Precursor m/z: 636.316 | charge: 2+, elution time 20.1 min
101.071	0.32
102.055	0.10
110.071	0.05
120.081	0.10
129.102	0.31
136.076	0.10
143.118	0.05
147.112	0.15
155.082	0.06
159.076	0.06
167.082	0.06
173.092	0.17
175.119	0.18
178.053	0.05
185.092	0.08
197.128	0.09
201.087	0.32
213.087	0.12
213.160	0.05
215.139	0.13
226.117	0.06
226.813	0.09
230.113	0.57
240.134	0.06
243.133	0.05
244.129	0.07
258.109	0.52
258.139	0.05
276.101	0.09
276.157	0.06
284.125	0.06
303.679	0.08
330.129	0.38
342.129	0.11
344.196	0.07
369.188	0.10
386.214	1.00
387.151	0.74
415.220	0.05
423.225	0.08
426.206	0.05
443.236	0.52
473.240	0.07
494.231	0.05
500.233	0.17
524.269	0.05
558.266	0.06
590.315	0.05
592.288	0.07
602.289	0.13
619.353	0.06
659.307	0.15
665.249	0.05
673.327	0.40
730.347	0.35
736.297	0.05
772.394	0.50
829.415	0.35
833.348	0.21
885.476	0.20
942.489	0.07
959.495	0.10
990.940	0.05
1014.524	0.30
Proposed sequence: [Carbamidomethyl]-AEEIVATDPNR
Probability correct: 65%
Lower-ranked matches: AE[Carbamidomethyl]EIVATDPNR, probability 5%
Precursor neutral mass: 1270.617 Da
Explained peaks for the first candidate:
101.071	0.32 [a1]
102.055	0.10 [immonium E]
110.071	0.05 [?]
120.081	0.10 [?]
129.102	0.31 [?]
136.076	0.10 [?]
143.118	0.05 [?]
147.112	0.15 [?]
155.082	0.06 [int(AT-H2O)]
159.076	0.06 [?]
167.082	0.06 [?]
173.092	0.17 [int(AT)]
175.119	0.18 [y1]
178.053	0.05 [?]
185.092	0.08 [int(DP-CO)]
197.128	0.09 [?]
201.087	0.32 [?]
213.087	0.12 [int(DP)]
213.160	0.05 [int(IV)]
215.139	0.13 [int(EI-CO)]
226.117	0.06 [?]
226.813	0.09 [?]
230.113	0.57 [a2]
240.134	0.06 [?]
243.133	0.05 [int(EI)]
244.129	0.07 [?]
258.109	0.52 [b2]
258.139	0.05 [?]
276.101	0.09 [?]
276.157	0.06 [?]
284.125	0.06 [?]
303.679	0.08 [?]
330.129	0.38 [?]
342.129	0.11 [?]
344.196	0.07 [?]
369.188	0.10 [y3-NH3]
386.214	1.00 [y3]
387.151	0.74 [b3]
415.220	0.05 [?]
423.225	0.08 [?]
426.206	0.05 [?]
443.236	0.52 [?]
473.240	0.07 [?]
494.231	0.05 [?]
500.233	0.17 [b4]
524.269	0.05 [?]
558.266	0.06 [?]
590.315	0.05 [?]
592.288	0.07 [?]
602.289	0.13 [y5]
619.353	0.06 [?]
659.307	0.15 [?]
665.249	0.05 [?]
673.327	0.40 [y6]
730.347	0.35 [?]
736.297	0.05 [?]
772.394	0.50 [y7]
829.415	0.35 [?]
833.348	0.21 [?]
885.476	0.20 [y8]
942.489	0.07 [?]
959.495	0.10 [?]
990.940	0.05 [?]
1014.524	0.30 [y9]

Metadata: Digestion was done with trypsin. MS instrument: Q Exactive.